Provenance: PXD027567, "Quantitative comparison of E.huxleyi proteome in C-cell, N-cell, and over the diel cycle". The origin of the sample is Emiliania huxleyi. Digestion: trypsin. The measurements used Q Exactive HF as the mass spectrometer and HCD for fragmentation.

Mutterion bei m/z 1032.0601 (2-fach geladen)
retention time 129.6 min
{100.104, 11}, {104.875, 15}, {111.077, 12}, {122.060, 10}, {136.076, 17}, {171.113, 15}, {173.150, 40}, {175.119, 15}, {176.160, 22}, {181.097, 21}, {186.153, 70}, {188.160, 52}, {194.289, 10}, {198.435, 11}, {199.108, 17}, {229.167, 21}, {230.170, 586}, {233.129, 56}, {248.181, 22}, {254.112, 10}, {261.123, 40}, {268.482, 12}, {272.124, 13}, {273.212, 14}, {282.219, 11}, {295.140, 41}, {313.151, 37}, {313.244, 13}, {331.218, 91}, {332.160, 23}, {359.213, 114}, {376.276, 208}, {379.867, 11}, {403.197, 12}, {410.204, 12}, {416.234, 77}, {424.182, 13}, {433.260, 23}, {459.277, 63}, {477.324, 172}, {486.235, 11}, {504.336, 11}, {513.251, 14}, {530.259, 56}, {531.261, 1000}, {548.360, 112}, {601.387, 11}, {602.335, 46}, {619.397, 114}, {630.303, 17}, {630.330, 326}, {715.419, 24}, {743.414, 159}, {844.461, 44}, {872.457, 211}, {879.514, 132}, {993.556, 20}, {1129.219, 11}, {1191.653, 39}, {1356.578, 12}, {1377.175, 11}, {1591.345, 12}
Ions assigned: b3 (531.261), intact tag (230.170), b4 (630.330), b6 (872.457), y1 (376.276), y2 (477.324), b5 (743.414), y6 (879.514), y4 (619.397), b1 (359.213), y3 (548.360), a1 (331.218), b2 (416.234), int. PY-CO (233.129), a4 (602.335), a6 (844.461), int. PTN-H2O (295.140), int. PY (261.123), y9 (1191.653), int. PTN (313.151), a5 (715.419), int. PYA (332.160), int. PT-H2O (181.097), y7 (993.556), int. PT (199.108), imm Y (136.076), int. PT-CO (171.113), b3-H2O (513.251), int. GDV (272.124), int. PYAA (403.197), int. PTNP (410.204), y4-H2O (601.387)
Suggested sequence: [TMT6plex]-EGDVLEPTNPYAATK[TMT6plex]
Certainty: very strong, 99%
Not ruled out: nothing close
Elemental formula: C86[13C]8H149N19[15N]2O30
Calculated mass: 2062.0988 Da
Intensity explained: 86%
Cleavages seen: 12 of 14
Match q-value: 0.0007
Precursor neutral mass: 2062.106 Da
Order taken from the database: P7-T8, P10-Y11